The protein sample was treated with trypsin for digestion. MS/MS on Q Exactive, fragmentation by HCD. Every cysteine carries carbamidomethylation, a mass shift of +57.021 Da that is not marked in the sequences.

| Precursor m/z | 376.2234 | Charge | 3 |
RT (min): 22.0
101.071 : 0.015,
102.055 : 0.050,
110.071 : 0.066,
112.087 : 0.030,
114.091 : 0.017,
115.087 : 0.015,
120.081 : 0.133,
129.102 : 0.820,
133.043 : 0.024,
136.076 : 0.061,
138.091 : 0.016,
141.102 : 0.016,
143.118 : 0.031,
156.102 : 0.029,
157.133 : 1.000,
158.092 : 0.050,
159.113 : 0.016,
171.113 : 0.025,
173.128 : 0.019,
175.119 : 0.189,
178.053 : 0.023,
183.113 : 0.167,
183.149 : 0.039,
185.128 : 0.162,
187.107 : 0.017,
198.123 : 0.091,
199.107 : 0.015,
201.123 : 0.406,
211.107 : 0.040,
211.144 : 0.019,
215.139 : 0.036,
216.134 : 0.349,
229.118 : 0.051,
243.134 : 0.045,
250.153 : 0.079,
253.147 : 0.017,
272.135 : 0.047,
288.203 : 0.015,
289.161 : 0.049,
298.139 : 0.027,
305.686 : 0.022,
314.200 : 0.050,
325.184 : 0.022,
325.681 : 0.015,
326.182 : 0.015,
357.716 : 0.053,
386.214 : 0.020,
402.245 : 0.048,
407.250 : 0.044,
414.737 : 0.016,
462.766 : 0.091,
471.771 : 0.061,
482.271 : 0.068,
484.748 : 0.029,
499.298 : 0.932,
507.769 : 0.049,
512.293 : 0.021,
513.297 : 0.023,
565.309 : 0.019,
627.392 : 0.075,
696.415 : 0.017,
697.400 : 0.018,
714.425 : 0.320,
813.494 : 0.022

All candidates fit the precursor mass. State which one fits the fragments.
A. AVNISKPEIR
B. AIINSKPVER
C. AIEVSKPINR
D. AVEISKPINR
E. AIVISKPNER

AIEVSKPINR, labeled C. Matched b and y fragment ions: 3 for A, 5 for B, 13 for C, 10 for D and 3 for E.

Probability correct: 99%
Annotation: {"175.12": "y1", "289.16": "y2", "402.25": "y3", "499.30": "y4", "250.15": "y4^2", "627.39": "y5", "314.20": "y5^2", "714.43": "y6", "357.72": "y6^2", "813.49": "y7", "407.25": "y7^2", "471.77": "y8^2", "185.13": "b2", "158.09": "y1-NH3", "272.14": "y2-NH3", "482.27": "y4-NH3", "696.42": "y6-H2O", "697.40": "y6-NH3", "462.77": "y8-H2O^2", "157.13": "a2", "159.11": "int VS-CO", "183.15": "int PI-CO", "187.11": "int VS", "198.12": "int SK-H2O", "201.12": "int EV-CO", "211.11": "int EV-H2O", "211.14": "int PI", "215.14": "int IE-CO", "216.13": "int SK", "229.12": "int EV", "243.13": "int IE", "325.18": "int PIN", "102.06": "imm(E)", "112.09": "imm(R-NH3)"}